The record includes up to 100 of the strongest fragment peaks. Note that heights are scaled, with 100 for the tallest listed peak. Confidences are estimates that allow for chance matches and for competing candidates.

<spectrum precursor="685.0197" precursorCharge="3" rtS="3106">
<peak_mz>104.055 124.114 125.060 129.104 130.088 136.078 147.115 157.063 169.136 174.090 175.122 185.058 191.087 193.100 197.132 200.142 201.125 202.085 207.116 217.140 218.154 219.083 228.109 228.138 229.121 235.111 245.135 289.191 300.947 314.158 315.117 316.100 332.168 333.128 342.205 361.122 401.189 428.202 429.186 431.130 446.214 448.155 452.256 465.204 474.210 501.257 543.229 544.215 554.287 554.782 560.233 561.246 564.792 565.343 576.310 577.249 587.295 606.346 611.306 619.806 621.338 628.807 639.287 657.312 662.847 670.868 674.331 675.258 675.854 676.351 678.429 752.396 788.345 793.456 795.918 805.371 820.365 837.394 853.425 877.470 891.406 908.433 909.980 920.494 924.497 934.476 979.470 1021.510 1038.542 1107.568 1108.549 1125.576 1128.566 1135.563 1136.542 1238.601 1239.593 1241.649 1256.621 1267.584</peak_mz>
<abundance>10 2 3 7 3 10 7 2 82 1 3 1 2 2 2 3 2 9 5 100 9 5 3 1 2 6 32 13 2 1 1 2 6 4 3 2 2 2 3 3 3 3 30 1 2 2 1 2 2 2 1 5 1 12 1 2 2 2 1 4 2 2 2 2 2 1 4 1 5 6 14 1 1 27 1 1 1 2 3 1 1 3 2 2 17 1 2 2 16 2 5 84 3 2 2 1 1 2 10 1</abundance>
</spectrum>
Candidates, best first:
#1 YAIDSYVIGGHSLGGVMASR [probable]
Theoretical neutral mass: 2052.0099 Da
Mass error: +13.3 ppm
Share of listed intensity explained: 8%
Bonds covered: 9 of 19
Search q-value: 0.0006
Taxon: Carnobacterium maltaromaticum
Measured neutral mass: 2052.037 Da
Order not fixed by the main ion series: Y1-A2, G9-H11, S12-S19
Assignments: [(175.12, "y1 +R"), (877.47, "y9"), (1128.57, "y12 +GGH"), (564.79, "y12^2"), (1241.65, "y13 +I"), (621.34, "y13^2"), (670.87, "y14^2 +V"), (752.40, "y15^2 +Y"), (795.92, "y16^2 +S"), (853.43, "y17^2 +D"), (909.98, "y18^2 +I"), (235.11, "b2 +YA"), (1021.51, "b10-H2O"), (207.12, "a2"), (104.06, "immonium M"), (136.08, "immonium Y")]
Likely also present: LMSNMDLIYAAK/2 at m/z 685.36, with y1 147.12, y2 218.15, b2 245.14, y3 289.19, b3 332.17, b4 446.21, y4 452.26, y5 565.34, y6 678.43, y7 793.46, b7 805.37, y8 924.50, y9 1038.54, y10 1125.58, y11 1256.62

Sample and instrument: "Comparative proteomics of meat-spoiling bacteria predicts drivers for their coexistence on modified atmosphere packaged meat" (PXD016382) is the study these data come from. Sample conditions: material: bacterial cells; medium: meat simulation medium; time: exponential growth phase. The proteins underwent trypsin digestion. The mass spectrometer used was Q Exactive HF-X, with HCD as the fragmentation method.